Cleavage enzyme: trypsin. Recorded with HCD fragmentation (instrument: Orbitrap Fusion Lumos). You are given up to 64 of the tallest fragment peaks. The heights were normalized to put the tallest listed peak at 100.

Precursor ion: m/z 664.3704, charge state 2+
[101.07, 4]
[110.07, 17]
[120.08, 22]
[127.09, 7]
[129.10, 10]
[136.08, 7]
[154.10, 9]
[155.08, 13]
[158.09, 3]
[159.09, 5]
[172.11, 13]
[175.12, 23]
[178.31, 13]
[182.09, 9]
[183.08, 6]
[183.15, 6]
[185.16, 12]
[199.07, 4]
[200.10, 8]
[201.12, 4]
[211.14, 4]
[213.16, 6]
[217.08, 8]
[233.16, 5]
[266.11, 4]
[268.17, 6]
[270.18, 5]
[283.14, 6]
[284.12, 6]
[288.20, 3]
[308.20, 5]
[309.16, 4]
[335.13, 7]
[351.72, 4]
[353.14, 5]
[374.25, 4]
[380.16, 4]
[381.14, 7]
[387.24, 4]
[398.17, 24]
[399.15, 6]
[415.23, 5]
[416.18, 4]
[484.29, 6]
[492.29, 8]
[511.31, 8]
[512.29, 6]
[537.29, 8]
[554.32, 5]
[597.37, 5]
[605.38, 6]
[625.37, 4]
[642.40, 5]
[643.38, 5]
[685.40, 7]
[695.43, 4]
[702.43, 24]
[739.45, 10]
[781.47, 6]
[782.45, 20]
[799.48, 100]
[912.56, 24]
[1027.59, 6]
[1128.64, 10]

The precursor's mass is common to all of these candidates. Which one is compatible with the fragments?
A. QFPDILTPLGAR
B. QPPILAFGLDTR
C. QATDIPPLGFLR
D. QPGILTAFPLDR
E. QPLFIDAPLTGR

C

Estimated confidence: 99%
Marked peaks: a1 at 101.07; immonium F at 120.08; y1-NH3 at 158.09; a2 at 172.11; y1 at 175.12; b2-H2O at 182.09; b2-NH3 at 183.08; IP-CO internal at 183.15; TD-H2O internal at 199.07; b2 at 200.10; IP internal at 211.14; TD internal at 217.08; PLG internal at 268.17; b3-H2O at 283.14; b3-NH3 at 284.12; y2 at 288.20; IPP internal at 308.20; y6++ at 351.72; b4-H2O at 398.17; b4-NH3 at 399.15; PLGF internal at 415.23; b4 at 416.18; y4 at 492.29; PPLGF internal at 512.29; y5 at 605.38; PPLGFL internal at 625.37; y6-NH3 at 685.40; y6 at 702.43; y7-NH3 at 782.45; y7 at 799.48; y8 at 912.56; y9 at 1027.59; y10 at 1128.64